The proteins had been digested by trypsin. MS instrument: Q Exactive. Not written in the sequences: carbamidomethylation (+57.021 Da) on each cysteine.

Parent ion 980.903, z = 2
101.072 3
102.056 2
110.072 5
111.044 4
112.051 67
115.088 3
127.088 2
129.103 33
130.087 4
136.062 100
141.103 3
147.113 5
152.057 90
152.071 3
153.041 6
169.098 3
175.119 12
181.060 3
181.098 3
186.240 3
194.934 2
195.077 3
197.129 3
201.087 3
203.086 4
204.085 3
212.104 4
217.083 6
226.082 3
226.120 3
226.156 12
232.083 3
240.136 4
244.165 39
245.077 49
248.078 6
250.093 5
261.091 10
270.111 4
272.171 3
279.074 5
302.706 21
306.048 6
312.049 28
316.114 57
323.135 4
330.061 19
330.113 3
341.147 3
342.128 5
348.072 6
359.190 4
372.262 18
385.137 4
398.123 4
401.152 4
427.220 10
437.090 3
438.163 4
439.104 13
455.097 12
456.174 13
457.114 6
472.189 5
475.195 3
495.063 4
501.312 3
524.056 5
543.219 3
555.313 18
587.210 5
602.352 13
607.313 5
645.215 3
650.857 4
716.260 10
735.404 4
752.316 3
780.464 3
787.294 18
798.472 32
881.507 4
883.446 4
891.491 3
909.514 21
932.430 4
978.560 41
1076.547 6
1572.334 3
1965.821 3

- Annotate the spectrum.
  102.056,Imm-E
129.103,y1-H2O
130.087,y1-NH3
147.113,y1
217.083,a2
226.156,y2-H2O
240.136,internal AAP
244.165,y2
245.077,b2
316.114,b3
359.190,internal TEK
372.262,y3
427.220,internal PVTE
475.195,internal PT[+79.9663]PV
555.313,internal PVTEK
602.352,y5
645.215,b6-H3PO4
716.260,b7-H3PO4
780.464,y7-H2O
787.294,b8-H3PO4
798.472,y7
881.507,y8-H3PO4
978.560,y9-H3PO4
1076.547,y9

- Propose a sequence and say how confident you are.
  DEAMES[+79.9663]AAPT[+79.9663]PVTEKPK - secure, 99%

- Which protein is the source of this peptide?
  Nucleoporin Nup159/Nup146 N-terminal domain-containing protein (NCU08604, Q7SDF8), residues 703 to 719.